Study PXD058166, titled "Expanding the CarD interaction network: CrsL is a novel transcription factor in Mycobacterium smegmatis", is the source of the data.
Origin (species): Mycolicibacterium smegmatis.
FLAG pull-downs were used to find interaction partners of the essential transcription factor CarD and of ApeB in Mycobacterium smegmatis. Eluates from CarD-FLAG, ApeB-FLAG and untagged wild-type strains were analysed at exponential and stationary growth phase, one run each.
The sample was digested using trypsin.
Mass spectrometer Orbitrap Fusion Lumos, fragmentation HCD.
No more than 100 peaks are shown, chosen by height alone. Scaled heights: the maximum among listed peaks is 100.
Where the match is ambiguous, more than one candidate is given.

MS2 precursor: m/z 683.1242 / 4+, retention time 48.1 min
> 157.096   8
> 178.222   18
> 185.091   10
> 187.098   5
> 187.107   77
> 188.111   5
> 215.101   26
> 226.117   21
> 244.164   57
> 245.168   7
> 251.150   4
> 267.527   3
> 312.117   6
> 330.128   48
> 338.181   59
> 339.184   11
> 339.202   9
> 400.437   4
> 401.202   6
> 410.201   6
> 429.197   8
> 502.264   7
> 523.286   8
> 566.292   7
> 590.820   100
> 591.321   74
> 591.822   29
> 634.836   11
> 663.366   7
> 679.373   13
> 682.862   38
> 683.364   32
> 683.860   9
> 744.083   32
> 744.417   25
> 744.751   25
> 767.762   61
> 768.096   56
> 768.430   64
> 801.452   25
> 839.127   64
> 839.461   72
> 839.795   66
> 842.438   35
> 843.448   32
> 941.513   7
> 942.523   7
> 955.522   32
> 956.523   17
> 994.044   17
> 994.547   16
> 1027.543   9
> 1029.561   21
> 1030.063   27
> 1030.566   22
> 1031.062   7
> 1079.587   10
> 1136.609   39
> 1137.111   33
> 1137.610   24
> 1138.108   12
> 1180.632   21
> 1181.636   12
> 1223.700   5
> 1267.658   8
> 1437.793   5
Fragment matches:
mz,ion
244.164,y2
941.513,y9
744.083,y22(3+)
767.762,y23(3+)
839.127,y25(3+)
215.101,b2
330.128,b3
429.197,b4
312.117,b3-18
187.107,a2
401.202,a4
157.096,internal-VG
251.150,internal-LH
188.111,a2+i
245.168,y2+i
744.417,y22(3+)+i
744.751,y22(3+)+2i
768.096,y23(3+)+i
768.430,y23(3+)+2i
839.461,y25(3+)+i
839.795,y25(3+)+2i
942.523,y9+i
ID: DVDVAGTAVGRGELVVLHIAGANRDPK
Confidence: 0.60
Neutral mass: 2728.468 Da